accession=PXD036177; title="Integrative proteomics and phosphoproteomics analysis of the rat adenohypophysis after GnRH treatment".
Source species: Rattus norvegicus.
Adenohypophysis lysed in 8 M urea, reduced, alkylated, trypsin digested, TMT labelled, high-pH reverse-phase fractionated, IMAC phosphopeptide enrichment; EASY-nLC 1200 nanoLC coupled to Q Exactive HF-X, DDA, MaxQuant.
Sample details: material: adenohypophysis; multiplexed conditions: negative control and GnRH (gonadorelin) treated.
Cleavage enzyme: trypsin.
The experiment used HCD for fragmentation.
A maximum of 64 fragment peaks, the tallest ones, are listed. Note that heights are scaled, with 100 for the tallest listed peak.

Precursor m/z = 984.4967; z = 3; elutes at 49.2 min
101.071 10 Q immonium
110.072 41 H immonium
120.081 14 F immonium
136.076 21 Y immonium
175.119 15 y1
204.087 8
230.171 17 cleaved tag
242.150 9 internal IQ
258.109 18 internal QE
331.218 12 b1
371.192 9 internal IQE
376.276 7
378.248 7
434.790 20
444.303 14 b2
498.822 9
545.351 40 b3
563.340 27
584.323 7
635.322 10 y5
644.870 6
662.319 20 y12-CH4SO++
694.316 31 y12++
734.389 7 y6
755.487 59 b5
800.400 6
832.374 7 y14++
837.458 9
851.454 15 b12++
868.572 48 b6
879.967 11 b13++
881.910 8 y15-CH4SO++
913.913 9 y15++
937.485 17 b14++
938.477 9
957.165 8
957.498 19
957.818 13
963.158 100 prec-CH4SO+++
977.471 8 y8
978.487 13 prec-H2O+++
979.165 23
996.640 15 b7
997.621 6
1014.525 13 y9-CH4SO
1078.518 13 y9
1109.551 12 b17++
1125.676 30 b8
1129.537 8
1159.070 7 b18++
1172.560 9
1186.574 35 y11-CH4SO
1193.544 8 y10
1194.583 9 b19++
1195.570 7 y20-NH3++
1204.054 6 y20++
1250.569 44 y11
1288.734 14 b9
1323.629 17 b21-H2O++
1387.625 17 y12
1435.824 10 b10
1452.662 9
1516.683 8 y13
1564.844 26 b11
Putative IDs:
1. (tmt)-TLTPIIQEYFEHGDTNEVAEM(ox)LR | high
Modified residues: a TMT 6/10/11-plex tag on the N-terminus and oxidation on M21
Calculated monoisotopic mass: 2950.4585 Da
Mass error: +3.3 ppm
Share of listed intensity explained: 81%
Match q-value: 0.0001
Organism: Rattus norvegicus
Precursor neutral mass: 2950.468 Da
Stretches of unproven order: P4-I5, N16-E17, E20-L22